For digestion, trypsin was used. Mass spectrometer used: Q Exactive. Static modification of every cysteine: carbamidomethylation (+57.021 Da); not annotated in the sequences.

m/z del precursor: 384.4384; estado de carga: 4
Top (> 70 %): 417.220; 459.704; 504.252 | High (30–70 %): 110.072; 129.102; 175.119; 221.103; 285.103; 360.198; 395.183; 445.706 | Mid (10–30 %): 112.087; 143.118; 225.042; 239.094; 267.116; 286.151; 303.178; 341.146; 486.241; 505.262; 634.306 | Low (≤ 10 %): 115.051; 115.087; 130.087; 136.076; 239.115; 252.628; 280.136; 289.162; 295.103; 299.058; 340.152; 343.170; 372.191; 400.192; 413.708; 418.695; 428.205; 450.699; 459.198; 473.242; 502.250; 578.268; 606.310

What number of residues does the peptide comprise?
The peptide has 13 residues.

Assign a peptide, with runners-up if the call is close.
M[+15.9949]HHRPNELSGGQR
Confidence: confident, 99%

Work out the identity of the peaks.
417.220,y4
459.704,b7(2+)
504.252,y5
360.198,y3
175.119,y1
110.072,immonium H
285.103,b2
221.103,b2-CH4SO
395.183,b6(2+)
303.178,y2
486.241,y5-H2O
286.151,y2-NH3
341.146,internal-PNE
505.262,internal-HRPN
112.087,immonium R-NH3
400.192,y4-NH3
343.170,y3-NH3
115.051,internal-GG
578.268,b4
252.628,y5(2+)
450.699,b7-H2O(2+)

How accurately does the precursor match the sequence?
Error in ppm: +1.7 (calculated m/z 384.4377).

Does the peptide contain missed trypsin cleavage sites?
It has none.

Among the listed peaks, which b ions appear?
b2, b4, b6 and b7.